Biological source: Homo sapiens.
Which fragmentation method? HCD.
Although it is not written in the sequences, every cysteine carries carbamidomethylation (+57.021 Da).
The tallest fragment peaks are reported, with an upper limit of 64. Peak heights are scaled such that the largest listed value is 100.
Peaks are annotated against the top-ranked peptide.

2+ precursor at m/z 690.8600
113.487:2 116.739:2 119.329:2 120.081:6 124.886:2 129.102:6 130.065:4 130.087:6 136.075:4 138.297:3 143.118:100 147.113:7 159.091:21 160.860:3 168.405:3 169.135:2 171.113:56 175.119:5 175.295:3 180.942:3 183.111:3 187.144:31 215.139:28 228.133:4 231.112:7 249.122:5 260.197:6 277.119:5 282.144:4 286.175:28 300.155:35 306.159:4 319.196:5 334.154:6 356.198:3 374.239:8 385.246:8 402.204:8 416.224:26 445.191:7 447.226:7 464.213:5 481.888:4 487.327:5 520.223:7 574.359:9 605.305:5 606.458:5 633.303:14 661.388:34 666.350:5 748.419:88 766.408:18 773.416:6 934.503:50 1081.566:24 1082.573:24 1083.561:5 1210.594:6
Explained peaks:
147.113 y(1) +K
260.197 y(2) +I
374.239 y(3) +N
487.327 y(4) +L
574.359 y(5) +S
661.388 y(6) +S
748.419 y(7) +S
934.503 y(8) +W
1081.566 y(9) +F
171.113 b(2) +GI
300.155 b(3) +E
447.226 b(4) +F
633.303 b(5) +W
129.102 y(1)-H2O
130.087 y(1)-NH3
282.144 b(3)-H2O
143.118 a(2)
605.305 a(5)
228.133 internal LN
249.122 internal EF-CO
277.119 internal EF
306.159 internal FW-CO
334.154 internal FW
120.081 imm F
159.091 imm W
1082.573 y(9) M+1
Candidate sequences:
1) GIEFWSSSLNIK (prob. 0.99)
Modifications: none; Calculated monoisotopic mass: 1379.7085 Da; Precursor error: -2.2 ppm; Intensity explained: 68%; From protein: Ras and Rab interactor 1 (RIN1, Q13671); Measured neutral mass: 1379.705 Da; Order not shown by the fragments: G1-I2